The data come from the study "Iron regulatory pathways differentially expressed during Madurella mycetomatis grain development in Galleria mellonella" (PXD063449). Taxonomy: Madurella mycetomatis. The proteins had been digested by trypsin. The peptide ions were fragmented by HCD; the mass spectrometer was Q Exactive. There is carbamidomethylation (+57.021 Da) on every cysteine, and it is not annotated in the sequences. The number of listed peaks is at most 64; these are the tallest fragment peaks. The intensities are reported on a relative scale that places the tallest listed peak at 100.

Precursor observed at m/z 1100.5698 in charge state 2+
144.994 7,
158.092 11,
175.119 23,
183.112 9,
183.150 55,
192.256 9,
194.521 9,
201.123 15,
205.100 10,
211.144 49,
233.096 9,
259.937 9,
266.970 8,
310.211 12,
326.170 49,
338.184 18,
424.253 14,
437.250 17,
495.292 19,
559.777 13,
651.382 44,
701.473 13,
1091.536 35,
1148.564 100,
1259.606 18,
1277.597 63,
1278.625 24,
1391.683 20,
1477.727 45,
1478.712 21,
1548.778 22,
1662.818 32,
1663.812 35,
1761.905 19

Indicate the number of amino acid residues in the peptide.
21 amino acid residues.

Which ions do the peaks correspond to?
175.12 y(1) | 338.18 y(2) | 437.25 y(3) | 651.38 y(5) | 1091.54 y(10) | 1148.56 y(11) | 1277.60 y(12) | 1477.73 y(14) | 1548.78 y(15) | 1662.82 y(16) | 1761.91 y(17) | 326.17 b(3) | 158.09 y(1)-NH3 | 1259.61 y(12)-H2O | 201.12 a(2) | 183.15 internal LP-CO | 211.14 internal LP | 310.21 internal PIV | 424.25 internal PIVN | 495.29 internal PIVNA | 1663.81 y(16) iso1

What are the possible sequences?
DLPIVNASIEGPNGGDTIVYR
Probability correct: 99%

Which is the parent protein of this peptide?
dihydrolipoyllysine-residue succinyltransferase (MMYC01_207308, A0A175VT17), residues 265 to 285.

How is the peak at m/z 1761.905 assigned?
That peak, m/z 1761.905, is y(17): the last 17 residues (VNASIEGPNGGDTIVYR), charge 1+.

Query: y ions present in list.
y1, y2, y3, y5, y10, y11, y12, y14, y15, y16 and y17.